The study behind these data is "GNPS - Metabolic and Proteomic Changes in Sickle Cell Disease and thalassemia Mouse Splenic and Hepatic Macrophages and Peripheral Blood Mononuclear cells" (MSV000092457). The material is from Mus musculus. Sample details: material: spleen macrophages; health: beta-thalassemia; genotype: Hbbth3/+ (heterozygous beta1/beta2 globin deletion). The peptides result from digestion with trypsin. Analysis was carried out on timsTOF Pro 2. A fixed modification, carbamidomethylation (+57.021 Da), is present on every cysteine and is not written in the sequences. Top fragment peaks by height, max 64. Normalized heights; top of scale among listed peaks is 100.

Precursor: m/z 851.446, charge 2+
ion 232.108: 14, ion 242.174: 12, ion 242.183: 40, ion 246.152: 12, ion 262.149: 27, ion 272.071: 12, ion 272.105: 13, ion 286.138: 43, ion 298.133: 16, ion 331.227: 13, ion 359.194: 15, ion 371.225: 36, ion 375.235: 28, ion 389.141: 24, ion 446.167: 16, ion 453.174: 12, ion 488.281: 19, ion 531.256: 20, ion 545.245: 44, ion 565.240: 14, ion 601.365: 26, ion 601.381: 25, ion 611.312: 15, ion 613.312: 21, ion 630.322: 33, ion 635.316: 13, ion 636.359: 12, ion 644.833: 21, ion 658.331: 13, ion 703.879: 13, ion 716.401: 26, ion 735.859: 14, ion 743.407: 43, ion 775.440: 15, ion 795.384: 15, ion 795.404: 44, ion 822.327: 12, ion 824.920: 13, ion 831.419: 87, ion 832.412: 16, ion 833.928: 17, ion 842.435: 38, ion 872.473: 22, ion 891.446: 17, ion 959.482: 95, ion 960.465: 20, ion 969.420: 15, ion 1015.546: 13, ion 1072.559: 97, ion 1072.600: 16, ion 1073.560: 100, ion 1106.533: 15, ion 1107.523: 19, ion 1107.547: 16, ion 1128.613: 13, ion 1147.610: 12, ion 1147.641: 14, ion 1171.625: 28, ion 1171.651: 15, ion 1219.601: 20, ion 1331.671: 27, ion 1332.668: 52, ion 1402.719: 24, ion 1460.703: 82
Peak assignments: 246.152 -> y2 | 488.281 -> y4 | 601.365 -> y5 | 716.401 -> y6 | 831.419 -> y7 | 959.482 -> y8 | 1072.559 -> y9 | 1171.625 -> y10 | 1331.671 -> y11 | 1460.703 -> y12 | 242.183 -> b2 | 371.225 -> b3 | 531.256 -> b4 | 630.322 -> b5 | 743.407 -> b6 | 842.435 -> prec-H2O²⁺ | 1073.560 -> y9+i
Top candidate: LKECVLQDDLLEAR (near certain, 99%)
Mods: only the fixed ones | Molecular formula: C72H124N20O25S | Backbone bonds with an ion: 10 of 13 | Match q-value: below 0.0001 | Source protein: Rho GTPase-activating protein 45 (Arhgap45, Q3TBD2) | Residues: 132-145 | Species: Mus musculus | Residues whose order the peaks leave open: L1-K2, L11-E12, A13-R14